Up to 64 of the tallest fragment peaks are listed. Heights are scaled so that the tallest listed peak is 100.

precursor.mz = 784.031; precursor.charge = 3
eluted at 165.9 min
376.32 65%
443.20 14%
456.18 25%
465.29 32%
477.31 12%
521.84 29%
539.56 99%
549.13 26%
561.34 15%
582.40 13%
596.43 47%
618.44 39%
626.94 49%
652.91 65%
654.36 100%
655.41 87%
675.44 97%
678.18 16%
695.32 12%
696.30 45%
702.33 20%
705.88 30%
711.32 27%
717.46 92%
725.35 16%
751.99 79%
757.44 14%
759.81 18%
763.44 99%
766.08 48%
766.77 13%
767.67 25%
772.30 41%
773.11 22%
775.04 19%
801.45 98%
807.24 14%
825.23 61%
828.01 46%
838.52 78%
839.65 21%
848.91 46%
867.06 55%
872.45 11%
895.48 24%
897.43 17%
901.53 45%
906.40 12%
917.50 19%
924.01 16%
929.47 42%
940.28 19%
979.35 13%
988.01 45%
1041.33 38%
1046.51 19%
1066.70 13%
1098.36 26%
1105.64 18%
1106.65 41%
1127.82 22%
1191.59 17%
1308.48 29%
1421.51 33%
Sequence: DDC[Carbamidomethyl]GTFEDTGPLLQFDYK[TMT6plex]
Est. probability: 99%
Mods: carbamidomethylation on C3 and a TMT 6/10/11-plex tag on K18
Formula: C101[13C]4H153N22[15N]O36S
Bonds covered: 12 of 17
Source protein: Ribosomal RNA processing protein 1 homolog B (RRP1B, Q14684)
Protein positions: 284-301
Neutral mass: 2349.071 Da
Marked peaks:
ion	m/z
y3	654.36
y11^2	763.44
y4	801.45
y1	376.32
b7	825.23
y8^2	626.94
y12^2	828.01
b15^2	848.91
b17^2	988.01
b6	696.30
y13^2	901.53
y5	929.47
b9	1041.33
b13	1421.51
y5^2	465.29
y10^2	705.88
b12	1308.48
b13^2	711.32
b10	1098.36
b5	549.13
b13-H2O^2	702.33
b8	940.28
b16-H2O^2	897.43
b6-H2O	678.18
b7-H2O	807.24
b16^2	906.40

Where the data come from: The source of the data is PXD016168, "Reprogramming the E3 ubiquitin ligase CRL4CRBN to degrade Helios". Source species: Homo sapiens. Proteolysis: trypsin. The instrument was Orbitrap Fusion Lumos, and the fragmentation method was CID. The fragment scans are low resolution (about ±0.5 m/z).